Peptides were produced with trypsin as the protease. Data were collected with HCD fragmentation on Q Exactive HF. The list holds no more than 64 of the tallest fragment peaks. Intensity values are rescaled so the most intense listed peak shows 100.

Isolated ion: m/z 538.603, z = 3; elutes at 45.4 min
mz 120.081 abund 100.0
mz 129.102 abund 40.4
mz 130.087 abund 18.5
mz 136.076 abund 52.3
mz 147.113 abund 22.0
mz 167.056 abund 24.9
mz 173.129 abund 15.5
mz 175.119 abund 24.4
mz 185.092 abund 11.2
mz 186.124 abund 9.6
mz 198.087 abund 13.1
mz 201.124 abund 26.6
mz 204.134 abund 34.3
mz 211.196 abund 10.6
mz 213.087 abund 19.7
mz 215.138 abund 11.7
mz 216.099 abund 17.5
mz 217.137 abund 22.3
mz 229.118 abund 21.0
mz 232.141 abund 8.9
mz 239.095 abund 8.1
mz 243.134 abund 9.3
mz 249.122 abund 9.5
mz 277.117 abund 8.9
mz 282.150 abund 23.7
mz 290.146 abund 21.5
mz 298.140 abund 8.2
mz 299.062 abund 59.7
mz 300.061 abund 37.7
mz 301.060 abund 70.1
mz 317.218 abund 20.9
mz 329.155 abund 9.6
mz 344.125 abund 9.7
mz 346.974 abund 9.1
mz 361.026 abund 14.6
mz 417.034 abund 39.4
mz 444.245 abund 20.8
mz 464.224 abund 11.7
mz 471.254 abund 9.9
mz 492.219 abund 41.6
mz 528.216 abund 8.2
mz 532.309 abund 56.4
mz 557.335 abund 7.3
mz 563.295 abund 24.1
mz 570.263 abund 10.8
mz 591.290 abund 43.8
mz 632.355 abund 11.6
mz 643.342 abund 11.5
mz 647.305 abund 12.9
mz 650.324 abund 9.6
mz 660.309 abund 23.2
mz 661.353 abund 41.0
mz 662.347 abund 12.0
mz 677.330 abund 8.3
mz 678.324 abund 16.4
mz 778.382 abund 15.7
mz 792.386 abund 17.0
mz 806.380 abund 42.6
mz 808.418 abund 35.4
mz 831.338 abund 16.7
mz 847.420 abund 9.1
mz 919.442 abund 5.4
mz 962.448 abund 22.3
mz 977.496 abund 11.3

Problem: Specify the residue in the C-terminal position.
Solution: K (lysine).

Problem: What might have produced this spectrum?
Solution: GRDYVSQFEGSALGK (99%)

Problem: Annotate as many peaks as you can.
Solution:
  120.081 imm F
  532.309 y6
  136.076 imm Y
  591.290 b5
  806.380 b7
  492.219 b4
  661.353 y7
  129.102 y1-H2O
  808.418 y8
  204.134 y2
  563.295 a5
  660.309 b6-H2O
  147.113 y1
  317.218 y3
  130.087 y1-NH3
  216.099 internal SQ
  678.324 b6
  778.382 a7
  198.087 internal SQ-H2O
  464.224 a4
  643.342 y7-H2O
  570.263 b10 2+
  650.324 a6
  329.155 b3
  186.124 y2-H2O
  249.122 internal FE-CO
  277.117 internal FE
  919.442 y9-NH3

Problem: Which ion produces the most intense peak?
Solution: m/z: 120.081 | Ion: imm F | Description: the immonium ion of phenylalanine